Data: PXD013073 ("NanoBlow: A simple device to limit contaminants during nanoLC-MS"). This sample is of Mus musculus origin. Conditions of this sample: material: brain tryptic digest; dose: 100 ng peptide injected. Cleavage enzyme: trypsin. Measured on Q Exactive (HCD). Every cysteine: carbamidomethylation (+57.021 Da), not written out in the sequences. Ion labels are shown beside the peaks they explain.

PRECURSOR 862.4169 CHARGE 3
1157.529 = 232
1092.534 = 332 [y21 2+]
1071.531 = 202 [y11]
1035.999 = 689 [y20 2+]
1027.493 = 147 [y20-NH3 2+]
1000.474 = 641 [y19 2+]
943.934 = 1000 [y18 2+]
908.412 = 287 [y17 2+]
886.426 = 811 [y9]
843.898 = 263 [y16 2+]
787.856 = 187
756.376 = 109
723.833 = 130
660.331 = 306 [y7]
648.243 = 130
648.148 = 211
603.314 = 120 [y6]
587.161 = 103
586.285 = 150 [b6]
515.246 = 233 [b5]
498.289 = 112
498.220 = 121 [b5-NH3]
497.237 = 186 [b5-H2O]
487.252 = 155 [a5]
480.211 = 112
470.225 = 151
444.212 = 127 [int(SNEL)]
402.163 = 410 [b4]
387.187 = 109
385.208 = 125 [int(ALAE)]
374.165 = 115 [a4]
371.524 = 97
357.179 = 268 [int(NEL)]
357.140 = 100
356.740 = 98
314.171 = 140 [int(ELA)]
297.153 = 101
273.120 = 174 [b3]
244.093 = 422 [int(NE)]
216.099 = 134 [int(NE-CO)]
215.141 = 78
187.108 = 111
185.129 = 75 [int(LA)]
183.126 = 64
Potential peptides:
- ASNELALAELEEDEGKPEGPANSSK	90%
Mods: none; Calculated monoisotopic mass: 2584.2140 Da; Bond coverage: 11 of 24; Protein: Ras-related protein Rab-15 (Rab15, Q8K386); Residues: 184-208; Taxon: Mus musculus; Observed mass: 2584.229 Da